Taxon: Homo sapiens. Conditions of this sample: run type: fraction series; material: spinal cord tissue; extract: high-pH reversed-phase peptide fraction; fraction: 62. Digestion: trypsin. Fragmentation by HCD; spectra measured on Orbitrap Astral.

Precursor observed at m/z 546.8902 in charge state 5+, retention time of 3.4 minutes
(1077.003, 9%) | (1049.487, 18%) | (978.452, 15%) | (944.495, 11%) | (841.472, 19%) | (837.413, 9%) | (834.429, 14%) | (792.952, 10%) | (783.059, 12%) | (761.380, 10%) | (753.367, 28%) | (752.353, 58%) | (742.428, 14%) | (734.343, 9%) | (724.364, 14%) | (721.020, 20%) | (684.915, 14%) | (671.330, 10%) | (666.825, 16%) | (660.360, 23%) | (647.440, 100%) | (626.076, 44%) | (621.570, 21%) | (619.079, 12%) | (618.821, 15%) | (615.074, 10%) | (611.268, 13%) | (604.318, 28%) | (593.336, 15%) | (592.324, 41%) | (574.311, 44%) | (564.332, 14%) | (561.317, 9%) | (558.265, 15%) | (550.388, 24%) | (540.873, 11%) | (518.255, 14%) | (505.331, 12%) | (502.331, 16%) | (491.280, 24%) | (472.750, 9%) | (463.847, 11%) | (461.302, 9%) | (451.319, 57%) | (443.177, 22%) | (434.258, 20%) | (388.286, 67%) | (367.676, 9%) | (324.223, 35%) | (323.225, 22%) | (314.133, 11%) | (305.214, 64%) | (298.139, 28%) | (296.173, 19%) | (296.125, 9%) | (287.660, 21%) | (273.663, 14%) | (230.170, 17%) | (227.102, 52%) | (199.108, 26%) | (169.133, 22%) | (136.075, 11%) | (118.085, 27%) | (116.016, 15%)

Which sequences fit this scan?
(tmtpro)-EGTC(cam)PEAPTDEC(cam)K(tmtpro)PVK(tmtpro) (99%)

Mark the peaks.
451.319 y1 | 550.388 y2 | 647.440 y3 | 324.223 y3 2+ | 684.915 y6 2+ | 742.428 y7 2+ | 792.952 y8 2+ | 841.472 y9 2+ | 561.317 y9 3+ | 660.360 y12 3+ | 434.258 b1 | 491.280 b2 | 592.324 b3 | 752.353 b4 | 978.452 b6 | 1049.487 b7 | 574.311 b3-H2O | 734.343 b4-H2O | 564.332 a3 | 724.364 a4 | 296.125 int(PTD-H2O) | 298.139 int(PEA) | 314.133 int(PTD) | 443.177 int(PTDE) | 611.268 int(PEAPTD) | 837.413 int(DEC(cam)K(tmtpro)) | 305.214 tag ion